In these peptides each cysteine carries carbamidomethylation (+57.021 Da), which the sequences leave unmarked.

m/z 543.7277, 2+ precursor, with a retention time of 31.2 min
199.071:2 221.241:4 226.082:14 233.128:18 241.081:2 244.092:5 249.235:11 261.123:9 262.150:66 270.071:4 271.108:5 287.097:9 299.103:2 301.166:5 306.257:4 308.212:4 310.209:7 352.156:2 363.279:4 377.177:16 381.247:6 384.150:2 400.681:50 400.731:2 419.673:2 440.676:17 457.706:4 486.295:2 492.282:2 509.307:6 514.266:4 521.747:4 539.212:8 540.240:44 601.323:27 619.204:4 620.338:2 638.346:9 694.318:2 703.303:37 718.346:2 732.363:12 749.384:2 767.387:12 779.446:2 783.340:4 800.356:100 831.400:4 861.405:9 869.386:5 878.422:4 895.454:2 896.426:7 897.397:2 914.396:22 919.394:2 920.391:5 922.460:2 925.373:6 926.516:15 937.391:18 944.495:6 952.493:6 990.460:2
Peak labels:
y_2 +SR: 262.150
y_3 +D: 377.177
y_4 +Y: 540.240
y_5 +Y: 703.303
y_5++: 352.156
y_6 +P: 800.356
y_6++: 400.681
y_7 +N: 914.396
y_7++: 457.706
b_2 +[+43.0058]-EN: 287.097
b_3 +P: 384.150
b_2-NH3: 270.071
internal-PY-CO: 233.128
internal-PY: 261.123
internal-PYYD: 539.212
Best match: [+43.0058]-ENPYYDSR
ID confidence: high, 99%
Competing matches: none
Modified residues: carbamylation on the N-terminus
Error: -0.5 ppm
Protein's organism: Homo sapiens
Measured neutral mass: 1085.441 Da
Order not shown by the fragments: S7-R8

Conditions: The biological material was derived from Homo sapiens. Conditions of this sample: strain: BT-474; material: cultured breast cancer cells; extract: full proteome, hydrophilic strong anion exchange fractionation; fraction: 18. Cleaved with trypsin. Fragmented using HCD.